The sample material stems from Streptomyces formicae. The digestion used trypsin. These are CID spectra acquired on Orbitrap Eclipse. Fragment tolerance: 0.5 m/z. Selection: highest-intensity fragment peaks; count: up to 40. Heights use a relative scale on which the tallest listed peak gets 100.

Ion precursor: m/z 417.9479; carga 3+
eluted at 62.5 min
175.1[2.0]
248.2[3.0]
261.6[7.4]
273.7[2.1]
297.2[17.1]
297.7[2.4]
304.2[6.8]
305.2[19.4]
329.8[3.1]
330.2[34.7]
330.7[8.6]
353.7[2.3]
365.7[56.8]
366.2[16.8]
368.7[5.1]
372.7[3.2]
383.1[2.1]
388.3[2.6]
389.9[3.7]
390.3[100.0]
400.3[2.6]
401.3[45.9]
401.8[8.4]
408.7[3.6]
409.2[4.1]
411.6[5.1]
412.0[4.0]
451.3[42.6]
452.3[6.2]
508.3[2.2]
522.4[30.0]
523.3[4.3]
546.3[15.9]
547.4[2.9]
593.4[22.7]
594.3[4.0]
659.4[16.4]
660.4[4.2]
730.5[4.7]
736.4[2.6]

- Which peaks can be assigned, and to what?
  y(1) +K[TMTpro]: 451.3
y(2) +A: 522.4
y(2)(2+): 261.6
y(3) +A: 593.4
y(3)(2+): 297.2
y(4)(2+) +L: 353.7
b(3) +[TMTpro]-ALG: 546.3
b(4) +L: 659.4
b(4)(2+): 330.2
b(5) +A: 730.5
b(5)(2+): 365.7
b(6)(2+) +A: 401.3
y(1) iso1: 452.3
y(2) iso1: 523.3
b(3) iso1: 547.4
y(3) iso1: 594.3
b(4) iso1: 660.4

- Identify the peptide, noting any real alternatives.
  [TMTpro]-ALGLAAK[TMTpro]
Estimated probability: 99%

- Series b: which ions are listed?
  b3, b4, b5 and b6.